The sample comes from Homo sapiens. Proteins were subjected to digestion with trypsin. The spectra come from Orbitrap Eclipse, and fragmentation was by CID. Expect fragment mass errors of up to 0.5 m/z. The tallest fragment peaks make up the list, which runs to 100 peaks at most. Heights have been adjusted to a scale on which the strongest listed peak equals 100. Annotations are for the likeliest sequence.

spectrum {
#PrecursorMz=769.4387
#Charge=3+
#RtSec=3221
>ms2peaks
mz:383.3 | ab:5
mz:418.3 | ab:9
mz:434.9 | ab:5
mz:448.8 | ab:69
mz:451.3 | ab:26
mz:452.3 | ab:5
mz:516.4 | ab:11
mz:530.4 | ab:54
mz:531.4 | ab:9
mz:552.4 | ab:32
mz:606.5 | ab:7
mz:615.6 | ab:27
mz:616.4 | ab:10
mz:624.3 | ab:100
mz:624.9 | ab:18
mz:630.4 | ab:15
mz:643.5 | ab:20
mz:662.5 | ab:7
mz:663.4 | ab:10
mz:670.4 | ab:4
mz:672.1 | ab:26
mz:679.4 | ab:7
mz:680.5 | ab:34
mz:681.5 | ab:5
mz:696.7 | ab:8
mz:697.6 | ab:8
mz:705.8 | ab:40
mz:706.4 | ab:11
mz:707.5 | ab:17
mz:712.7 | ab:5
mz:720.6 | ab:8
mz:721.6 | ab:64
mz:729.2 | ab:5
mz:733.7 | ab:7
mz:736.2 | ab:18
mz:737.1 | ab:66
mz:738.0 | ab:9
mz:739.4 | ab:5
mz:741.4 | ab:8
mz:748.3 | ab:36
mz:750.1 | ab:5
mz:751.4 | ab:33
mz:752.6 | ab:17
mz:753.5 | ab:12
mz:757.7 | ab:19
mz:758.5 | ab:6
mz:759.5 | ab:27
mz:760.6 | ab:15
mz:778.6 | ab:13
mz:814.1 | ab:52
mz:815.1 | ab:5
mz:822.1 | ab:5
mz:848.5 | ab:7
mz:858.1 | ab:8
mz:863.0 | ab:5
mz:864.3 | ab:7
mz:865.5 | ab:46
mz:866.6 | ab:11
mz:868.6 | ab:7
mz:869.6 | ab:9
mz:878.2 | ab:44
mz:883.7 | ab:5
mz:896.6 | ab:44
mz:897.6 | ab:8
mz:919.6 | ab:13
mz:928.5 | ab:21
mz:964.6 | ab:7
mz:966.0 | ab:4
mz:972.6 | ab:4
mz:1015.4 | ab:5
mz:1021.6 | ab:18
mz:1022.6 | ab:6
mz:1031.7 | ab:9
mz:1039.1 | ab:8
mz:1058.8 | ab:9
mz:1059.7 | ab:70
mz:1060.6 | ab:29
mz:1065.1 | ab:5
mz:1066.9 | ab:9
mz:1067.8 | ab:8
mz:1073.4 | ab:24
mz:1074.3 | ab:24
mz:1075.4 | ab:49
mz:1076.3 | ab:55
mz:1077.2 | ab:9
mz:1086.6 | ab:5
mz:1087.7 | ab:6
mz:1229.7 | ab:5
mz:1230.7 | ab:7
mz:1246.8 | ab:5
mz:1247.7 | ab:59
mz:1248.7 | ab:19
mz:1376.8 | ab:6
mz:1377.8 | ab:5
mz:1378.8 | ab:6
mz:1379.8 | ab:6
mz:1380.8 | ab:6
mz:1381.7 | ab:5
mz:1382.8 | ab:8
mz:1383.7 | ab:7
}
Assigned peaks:
y1	451.3
y2	552.4
y3	680.5
y4	751.4
y5	865.5
y6	964.6
y7	1021.6
y9	1247.7
y9 2+	624.3
y10 2+	705.8
b1	418.3
b3	630.4
b4	759.5
b5	896.6
b5 2+	448.8
b6	1059.7
b6 2+	530.4
b8 2+	643.5
b9 2+	672.1
b10 2+	721.6
b11 2+	778.6
b12 2+	814.1
b13 2+	878.2
b14 2+	928.5
y3-H2O	662.5
y5-NH3	848.5
y9-H2O	1229.7
y9-NH3	1230.7
b14-H2O 2+	919.6
a5	868.6
a6	1031.7
y1 iso1	452.3
y3 iso1	681.5
y4 iso1	752.6
b4 iso1	760.6
y5 iso1	866.6
b5 iso1	897.6
y7 iso1	1022.6
b6 iso1	1060.6
y9 iso1	1248.7
Top hit: (tmtpro)-LLVEHYPEGVNAQTK(tmtpro) (confident)
Chemical formula: C92[13C]14H170N22[15N]4O30; Theoretical neutral mass: 2305.2927 Da; Error: +0.7 ppm; Bond coverage: 12 of 14; From protein: Espin (ESPN, B1AK53); Protein's organism: Homo sapiens; Measured neutral mass: 2305.294 Da; Order taken from the database: L2-V3, P7-E8